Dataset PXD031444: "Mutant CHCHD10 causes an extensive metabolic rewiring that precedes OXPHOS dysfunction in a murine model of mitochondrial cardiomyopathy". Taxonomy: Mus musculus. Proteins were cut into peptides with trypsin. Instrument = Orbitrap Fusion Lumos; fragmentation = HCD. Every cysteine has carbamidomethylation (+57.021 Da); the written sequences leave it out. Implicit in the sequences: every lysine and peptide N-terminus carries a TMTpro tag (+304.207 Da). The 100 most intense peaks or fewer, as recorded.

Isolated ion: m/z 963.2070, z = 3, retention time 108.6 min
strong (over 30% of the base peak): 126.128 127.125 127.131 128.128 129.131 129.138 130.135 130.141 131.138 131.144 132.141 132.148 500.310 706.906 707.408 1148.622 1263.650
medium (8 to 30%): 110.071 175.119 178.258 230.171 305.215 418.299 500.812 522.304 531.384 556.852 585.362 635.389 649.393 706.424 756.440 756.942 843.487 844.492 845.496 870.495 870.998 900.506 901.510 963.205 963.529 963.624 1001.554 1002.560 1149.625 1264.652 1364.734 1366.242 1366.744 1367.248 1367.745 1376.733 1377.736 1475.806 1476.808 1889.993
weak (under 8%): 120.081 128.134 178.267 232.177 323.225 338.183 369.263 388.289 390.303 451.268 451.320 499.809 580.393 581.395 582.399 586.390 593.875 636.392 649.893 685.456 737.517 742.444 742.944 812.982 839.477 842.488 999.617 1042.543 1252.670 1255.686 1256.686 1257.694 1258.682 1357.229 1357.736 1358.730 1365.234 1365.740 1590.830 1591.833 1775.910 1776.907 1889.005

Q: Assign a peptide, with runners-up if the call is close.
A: KFDLGQDVIDFTGHALALYR
Certainty: 99%

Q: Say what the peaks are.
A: 110.071 Imm-H | 120.081 Imm-F | 126.128 reporter | 127.125 reporter | 127.131 reporter | 128.128 reporter | 128.134 reporter | 129.131 reporter | 129.138 reporter | 130.135 reporter | 130.141 reporter | 131.138 reporter | 131.144 reporter | 132.141 reporter | 132.148 reporter | 175.119 y1 | 305.215 whole tag | 338.183 y2 | 369.263 b1²⁺ | 451.268 y3 | 500.310 b3²⁺ | 500.812 b3²⁺ 13C | 522.304 y4 | 556.852 b4²⁺ | 585.362 b5²⁺ | 635.389 y5 | 636.392 y5 13C | 649.393 b6²⁺ | 649.893 b6²⁺ 13C | 706.424 y6 | 706.906 b7²⁺ | 707.408 b7²⁺ 13C | 737.517 b1 | 756.440 b8²⁺ | 756.942 b8²⁺ 13C | 812.982 b9²⁺ | 843.487 y7 | 844.492 y7 13C | 845.496 y7 13C2 | 870.495 b10²⁺ | 870.998 b10²⁺ 13C | 900.506 y8 | 901.510 y8 13C | 963.205 p³⁺ | 999.617 b3 | 1001.554 y9 | 1002.560 y9 13C | 1148.622 y10 | 1149.625 y10 13C | 1263.650 y11 | 1264.652 y11 13C | 1376.733 y12 | 1377.736 y12 13C | 1475.806 y13 | 1476.808 y13 13C | 1590.830 y14 | 1591.833 y14 13C | 1775.910 y16 | 1776.907 y16 13C | 1889.005 y17 | 1889.993 y17 13C

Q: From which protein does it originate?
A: Rab GDP dissociation inhibitor alpha (Gdi1, P50396), residues 174 to 193.